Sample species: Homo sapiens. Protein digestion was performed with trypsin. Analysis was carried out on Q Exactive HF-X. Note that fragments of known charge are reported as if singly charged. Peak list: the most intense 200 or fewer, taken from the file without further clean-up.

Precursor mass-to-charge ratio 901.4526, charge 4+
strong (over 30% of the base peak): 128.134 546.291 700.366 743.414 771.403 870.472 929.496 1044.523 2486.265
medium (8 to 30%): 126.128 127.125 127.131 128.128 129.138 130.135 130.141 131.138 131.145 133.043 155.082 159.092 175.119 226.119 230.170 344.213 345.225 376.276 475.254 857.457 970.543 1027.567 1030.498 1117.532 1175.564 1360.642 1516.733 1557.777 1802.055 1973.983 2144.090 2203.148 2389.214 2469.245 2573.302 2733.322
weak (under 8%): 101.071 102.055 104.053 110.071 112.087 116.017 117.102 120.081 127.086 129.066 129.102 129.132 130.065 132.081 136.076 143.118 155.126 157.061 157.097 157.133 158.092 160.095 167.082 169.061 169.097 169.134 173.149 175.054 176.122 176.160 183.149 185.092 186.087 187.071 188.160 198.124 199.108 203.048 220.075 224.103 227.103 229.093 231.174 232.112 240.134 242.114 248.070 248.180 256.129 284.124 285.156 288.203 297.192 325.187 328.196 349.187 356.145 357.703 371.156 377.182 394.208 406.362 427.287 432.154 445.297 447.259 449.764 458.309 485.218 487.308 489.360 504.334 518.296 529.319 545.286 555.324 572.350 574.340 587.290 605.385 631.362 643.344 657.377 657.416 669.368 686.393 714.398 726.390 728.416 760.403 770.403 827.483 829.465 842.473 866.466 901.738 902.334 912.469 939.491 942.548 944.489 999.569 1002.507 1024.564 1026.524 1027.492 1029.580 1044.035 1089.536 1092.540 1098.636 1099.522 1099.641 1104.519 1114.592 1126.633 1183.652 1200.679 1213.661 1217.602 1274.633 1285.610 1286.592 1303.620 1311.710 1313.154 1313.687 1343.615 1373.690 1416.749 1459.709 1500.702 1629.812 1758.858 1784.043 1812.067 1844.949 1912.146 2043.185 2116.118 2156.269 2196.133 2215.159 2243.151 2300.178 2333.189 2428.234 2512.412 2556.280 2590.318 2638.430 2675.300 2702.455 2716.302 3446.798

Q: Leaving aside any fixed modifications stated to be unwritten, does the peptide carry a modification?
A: Yes. On the peptide: a TMT 6/10/11-plex tag on the N-terminus, carbamidomethylation on C8 and a TMT 6/10/11-plex tag on K14.

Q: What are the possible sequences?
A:
#1 [+229.1629]-NMAPGAVC[+57.0215]SPGESK[+229.1629]ELGVGQMDWGNNLGLR, firm

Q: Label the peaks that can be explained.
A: 101.071: immonium Q | 102.055: immonium E | 104.053: immonium M | 112.087: immonium R-NH3 | 126.128: tag reporter | 127.086: internal PG-CO | 127.125: tag reporter | 127.131: tag reporter | 128.128: tag reporter | 128.134: tag reporter | 129.066: internal GA | 129.102: internal GV-CO | 129.132: tag reporter | 129.138: tag reporter | 130.135: tag reporter | 130.141: tag reporter | 131.138: tag reporter | 131.145: tag reporter | 133.043: immonium C(cam) | 155.082: internal PG | 157.097: internal GV | 158.092: y1-NH3 | 159.092: immonium W | 160.095: immonium W 13C | 167.082: internal SP-H2O | 169.061: internal GE-H2O | 169.097: internal AP | 175.119: y1 | 176.122: y1 13C | 185.092: internal SP | 186.087: internal GQ | 187.071: internal GE | 220.075: internal C[+57.0215]S-CO | 224.103: internal SPG-H2O | 226.119: internal APG | 229.093: internal NN | 230.170: intact tag | 231.174: intact tag 13C | 242.114: internal SPG | 248.070: internal C[+57.0215]S | 284.124: internal PGE | 285.156: internal VGQ | 288.203: y2 | 325.187: internal PGAV | 328.196: y3-NH3 | 344.213: b1 | 345.225: y3 | 371.156: internal SPGE | 427.287: internal SK[+229.1629]-H2O | 432.154: internal GQMD | 445.297: internal SK[+229.1629] | 447.259: a2 | 458.309: y4 | 475.254: b2 | 485.218: internal PGAVC[+57.0215] | 487.308: internal K[+229.1629]E | 518.296: a3 | 546.291: b3 | 555.324: y5-NH3 | 572.350: y5 | 574.340: internal ESK[+229.1629] | 631.362: internal GESK[+229.1629] | 643.344: b4 | 657.416: internal K[+229.1629]ELG | 669.368: y6-NH3 | 686.393: y6 | 700.366: b5 | 726.390: y7-NH3 | 728.416: internal PGESK[+229.1629] | 743.414: y7 | 771.403: b6 | 842.473: a7 | 857.457: internal PGESK[+229.1629]E | 870.472: b7 | 912.469: y8-NH3 | 929.496: y8 | 1002.507: a8 | 1027.492: y9-NH3 | 1030.498: b8 | 1044.035: b16++ | 1044.523: y9 | 1089.536: a9 | 1099.522: b9-H2O | 1117.532: b9 | 1175.564: y10 | 1285.610: y11-H2O | 1286.592: y11-NH3 | 1303.620: y11 | 1343.615: y12-NH3 | 1360.642: y12 | 1459.709: y13 | 1516.733: y14 | 1629.812: y15 | 1758.858: y16 | 1844.949: b14 | 1973.983: b15 | 2116.118: y17 | 2144.090: b17 | 2203.148: y18 | 2215.159: a18 | 2243.151: b18 | 2300.178: b19 | 2389.214: y20 | 2428.234: b20 | 2469.245: y21-NH3 | 2486.265: y21 | 2556.280: y22-NH3 | 2573.302: y22 | 2716.302: y23-NH3 | 2733.322: y23

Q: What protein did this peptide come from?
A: 182 kDa tankyrase-1-binding protein (TNKS1BP1, Q9C0C2), residues 1289 to 1318.